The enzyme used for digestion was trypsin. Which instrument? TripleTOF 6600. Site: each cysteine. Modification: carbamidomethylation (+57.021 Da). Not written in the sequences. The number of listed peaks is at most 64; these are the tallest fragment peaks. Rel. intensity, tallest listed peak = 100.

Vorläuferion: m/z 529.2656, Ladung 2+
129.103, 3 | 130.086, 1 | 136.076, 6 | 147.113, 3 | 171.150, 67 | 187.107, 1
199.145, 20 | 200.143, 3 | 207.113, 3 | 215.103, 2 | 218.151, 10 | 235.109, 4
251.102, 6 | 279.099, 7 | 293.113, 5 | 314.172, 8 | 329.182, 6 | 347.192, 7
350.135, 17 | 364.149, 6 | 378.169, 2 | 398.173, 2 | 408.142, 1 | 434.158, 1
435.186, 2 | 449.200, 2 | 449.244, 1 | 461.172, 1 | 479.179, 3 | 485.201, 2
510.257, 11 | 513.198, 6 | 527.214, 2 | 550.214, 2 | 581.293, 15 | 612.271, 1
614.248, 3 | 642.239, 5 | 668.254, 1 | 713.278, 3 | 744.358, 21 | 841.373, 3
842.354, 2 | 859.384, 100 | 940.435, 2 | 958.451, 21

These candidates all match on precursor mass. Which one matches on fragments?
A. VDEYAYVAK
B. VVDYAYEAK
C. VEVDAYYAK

B - VVDYAYEAK. Matched ions (b and y): 4 for A, 10 for B and 3 for C.

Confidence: confident
Peaks accounted for: 129.103 is y(1)-H2O, 130.086 is y(1)-NH3, 136.076 is Imm-Y, 147.113 is y(1), 171.150 is a(2), 187.107 is internal VD-CO, 199.145 is b(2), 207.113 is internal YA-CO, 215.103 is internal VD, 218.151 is y(2), 235.109 is internal YA, 251.102 is internal DY-CO, 279.099 is internal DY, 293.113 is internal YE, 314.172 is b(3), 329.182 is y(3)-H2O, 347.192 is y(3), 350.135 is internal DYA, 364.149 is internal AYE, 378.169 is internal VDY, 398.173 is internal YAY, 435.186 is internal AYEA, 449.200 is internal VDYA, 510.257 is y(4), 513.198 is internal DYAY, 527.214 is internal YAYE, 581.293 is y(5), 744.358 is y(6), 841.373 is y(7)-H2O, 842.354 is y(7)-NH3, 859.384 is y(7), 940.435 is y(8)-H2O, 958.451 is y(8)